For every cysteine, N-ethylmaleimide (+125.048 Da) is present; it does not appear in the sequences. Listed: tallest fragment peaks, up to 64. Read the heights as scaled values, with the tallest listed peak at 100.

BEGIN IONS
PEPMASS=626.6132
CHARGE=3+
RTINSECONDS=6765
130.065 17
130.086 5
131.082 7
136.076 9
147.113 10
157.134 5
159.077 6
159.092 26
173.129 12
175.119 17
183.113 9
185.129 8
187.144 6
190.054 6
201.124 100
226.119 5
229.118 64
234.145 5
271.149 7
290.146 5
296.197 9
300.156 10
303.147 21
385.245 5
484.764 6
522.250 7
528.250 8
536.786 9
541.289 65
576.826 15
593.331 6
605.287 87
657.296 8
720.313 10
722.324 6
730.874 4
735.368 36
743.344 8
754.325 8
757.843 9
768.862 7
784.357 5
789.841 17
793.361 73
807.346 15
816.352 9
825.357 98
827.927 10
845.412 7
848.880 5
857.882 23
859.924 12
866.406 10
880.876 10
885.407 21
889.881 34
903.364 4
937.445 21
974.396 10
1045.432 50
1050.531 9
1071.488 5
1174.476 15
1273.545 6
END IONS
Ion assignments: [(175.119, "y1 +R"), (605.287, "y4 +PWM(+15.99)"), (303.147, "y4(2+)"), (720.313, "y5 +D"), (807.346, "y6 +S"), (754.325, "y12(2+)"), (789.841, "y13(2+) +A"), (825.357, "y14(2+) +A"), (889.881, "y15(2+) +E"), (229.118, "b2 +VE"), (300.156, "b3 +A"), (885.407, "b9"), (1071.488, "b10 +W"), (1273.545, "b12 +SD"), (541.289, "y4-CH4SO"), (271.149, "y4-CH4SO(2+)"), (743.344, "y6-CH4SO"), (722.324, "y12-CH4SO(2+)"), (757.843, "y13-CH4SO(2+)"), (793.361, "y14-CH4SO(2+)"), (816.352, "y14-H2O(2+)"), (857.882, "y15-CH4SO(2+)"), (880.876, "y15-H2O(2+)"), (201.124, "a2"), (159.092, "imm. W")]
Peptide call: VEAAGRGDEWSDPWM(+15.99)R [very high]
Modified residues: oxidation on M15; Monoisotopic mass: 1876.8162 Da; Mass error: +0.8 ppm; Intensity explained: 66%; Observed mass: 1876.818 Da; Order not fixed by the main ion series: G5-E9, P13-M15

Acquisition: Organism of origin: Drosophila melanogaster. Recorded for this sample: strain: S2R+; material: cells; genotype: control knockdown (lacZ dsRNA). Digestion of the proteins employed trypsin. Which instrument and fragmentation? Q Exactive Plus and HCD.